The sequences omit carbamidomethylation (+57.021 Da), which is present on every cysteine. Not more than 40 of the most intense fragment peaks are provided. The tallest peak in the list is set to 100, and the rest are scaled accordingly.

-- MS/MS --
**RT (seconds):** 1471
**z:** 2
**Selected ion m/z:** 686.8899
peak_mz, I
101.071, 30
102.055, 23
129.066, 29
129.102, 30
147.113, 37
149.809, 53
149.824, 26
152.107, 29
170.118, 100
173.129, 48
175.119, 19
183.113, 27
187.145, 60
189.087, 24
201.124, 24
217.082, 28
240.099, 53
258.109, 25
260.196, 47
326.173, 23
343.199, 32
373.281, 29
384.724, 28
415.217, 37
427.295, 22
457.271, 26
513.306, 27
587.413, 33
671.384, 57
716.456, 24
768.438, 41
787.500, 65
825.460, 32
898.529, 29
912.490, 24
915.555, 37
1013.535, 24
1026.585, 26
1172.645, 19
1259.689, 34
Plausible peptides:
1. ISEQQAEK[hydroxyisobutyryl]ILK, probability 90%
Modifications: hydroxyisobutyrylation on K8
Elemental formula: C60H105N15O21
Mass error: +3.1 ppm
Backbone bonds with an ion: 9 of 10
Source protein: Mitochondrial adenyl nucleotide antiporter SLC25A25 (Slc25a25, A2ASZ8)
Residues: 114-124
Organism: Mus musculus
Observed mass: 1371.765 Da
Stretches of unproven order: E3-Q4
Peak identities:
147.113 y1 +K
260.196 y2 +L
373.281 y3 +I
587.413 y4 +K[hydroxyisobutyryl]
716.456 y5 +E
787.500 y6 +A
915.555 y7 +Q
1172.645 y9 +EQ
1259.689 y10 +S
201.124 b2 +IS
129.102 y1-H2O
898.529 y7-NH3
1026.585 y8-NH3
513.306 y8-H2O++
183.113 b2-H2O
173.129 a2
415.217 int(AEK[hydroxyisobutyryl])
101.071 Q immonium
102.055 E immonium

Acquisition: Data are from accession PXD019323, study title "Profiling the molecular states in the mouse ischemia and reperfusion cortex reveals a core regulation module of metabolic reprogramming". The sample was prepared from Mus musculus. The digestion used trypsin. The peptide ions were fragmented by HCD; the mass spectrometer was Q Exactive Plus.